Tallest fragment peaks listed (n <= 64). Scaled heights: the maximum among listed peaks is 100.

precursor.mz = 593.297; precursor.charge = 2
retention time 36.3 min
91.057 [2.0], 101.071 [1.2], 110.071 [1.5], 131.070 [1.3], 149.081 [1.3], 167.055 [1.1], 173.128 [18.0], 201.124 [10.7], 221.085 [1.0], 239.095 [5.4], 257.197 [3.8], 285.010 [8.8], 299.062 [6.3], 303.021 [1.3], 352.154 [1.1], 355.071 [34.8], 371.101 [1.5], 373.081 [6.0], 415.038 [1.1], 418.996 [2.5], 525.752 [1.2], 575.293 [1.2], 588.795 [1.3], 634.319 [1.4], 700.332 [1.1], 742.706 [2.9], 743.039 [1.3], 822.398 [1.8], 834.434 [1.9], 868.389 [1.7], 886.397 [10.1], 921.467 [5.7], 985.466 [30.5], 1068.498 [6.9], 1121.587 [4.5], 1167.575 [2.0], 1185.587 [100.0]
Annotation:
* 173.13 = a2
* 201.12 = b2
* 352.15 = y3
* 525.75 = b10-H2O^2+
* 700.33 = y6
* 822.40 = y8-CH4SO
* 834.43 = b8
* 868.39 = y8-H2O
* 886.40 = y8
* 921.47 = b9
* 985.47 = y9
* 1068.50 = b10
* 1185.59 = precursor
Peptide candidates: {"TVVGEKGYSM(ox)V": 0.99}
PTMs: oxidation on M10; Formula: C51H84N12O18S; Monoisotopic mass: 1184.5747 Da; Intensity explained: 67%; Cleavages seen: 6 of 10; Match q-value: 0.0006; Protein match: Set1/Ash2 histone methyltransferase complex subunit ASH2 (ASH2L, Q9UBL3); Organism: Homo sapiens; Observed mass: 1184.579 Da; Residues the ladder does not order: T1-V2, G4-E5, K6-Y8

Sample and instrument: Sample species: Homo sapiens. Sample details: run type: fraction series; strain: SK-N-MC expressing HLA-A*02:01; material: cells; health: Ewing sarcoma; treatment: untreated; extract: HLA class I peptides (bb7.2 immunoprecipitation); fraction: 7. Digestion enzyme: none used. Spectra were acquired on Orbitrap Fusion.